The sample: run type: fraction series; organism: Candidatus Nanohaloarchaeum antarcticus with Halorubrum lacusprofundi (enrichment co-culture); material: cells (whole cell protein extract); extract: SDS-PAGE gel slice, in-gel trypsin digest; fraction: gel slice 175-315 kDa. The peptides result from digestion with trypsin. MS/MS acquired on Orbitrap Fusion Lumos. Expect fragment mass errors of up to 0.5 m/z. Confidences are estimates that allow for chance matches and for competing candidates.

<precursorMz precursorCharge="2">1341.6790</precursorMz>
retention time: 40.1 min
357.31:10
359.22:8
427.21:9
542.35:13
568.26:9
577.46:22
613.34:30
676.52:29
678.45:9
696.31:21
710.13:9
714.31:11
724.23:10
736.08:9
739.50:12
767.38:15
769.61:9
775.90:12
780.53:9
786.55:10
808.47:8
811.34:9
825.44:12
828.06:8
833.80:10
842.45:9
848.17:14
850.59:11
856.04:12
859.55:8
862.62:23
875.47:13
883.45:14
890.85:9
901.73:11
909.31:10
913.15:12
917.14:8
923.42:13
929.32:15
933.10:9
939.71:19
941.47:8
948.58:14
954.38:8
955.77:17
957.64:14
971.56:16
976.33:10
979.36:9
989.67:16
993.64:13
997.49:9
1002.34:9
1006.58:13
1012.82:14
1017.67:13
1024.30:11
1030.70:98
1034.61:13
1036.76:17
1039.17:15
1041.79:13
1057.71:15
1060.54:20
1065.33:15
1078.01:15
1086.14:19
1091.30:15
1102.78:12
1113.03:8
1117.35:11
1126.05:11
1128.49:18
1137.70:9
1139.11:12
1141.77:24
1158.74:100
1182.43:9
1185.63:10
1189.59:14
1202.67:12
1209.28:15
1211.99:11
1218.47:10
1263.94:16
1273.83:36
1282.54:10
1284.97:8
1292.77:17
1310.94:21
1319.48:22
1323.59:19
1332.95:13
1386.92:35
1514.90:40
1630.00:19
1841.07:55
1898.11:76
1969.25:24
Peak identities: 359.22 [y3] | 577.46 [y5] | 676.52 [y6] | 862.62 [y8] | 1030.70 [y10] | 1158.74 [y11] | 1273.83 [y12] | 1386.92 [y13] | 1514.90 [y14] | 1630.00 [y15] | 1841.07 [y17] | 1898.11 [y18] | 1969.25 [y19] | 357.31 [b3] | 542.35 [b5] | 613.34 [b6] | 714.31 [b7] | 842.45 [b9] | 939.71 [b10] | 1141.77 [y11-NH3] | 767.38 [b8-H2O] | 825.44 [b9-NH3] | 1332.95 [p-H2O^2]
Top hit: IE(cam)GANATAGPNDQLDQPASVVAFLAR
Assignment confidence: 40%
Competing matches: (cam)-IEGANATAGPNDQLDQPASVVAFLAR, probability 30%; something else, probability 30%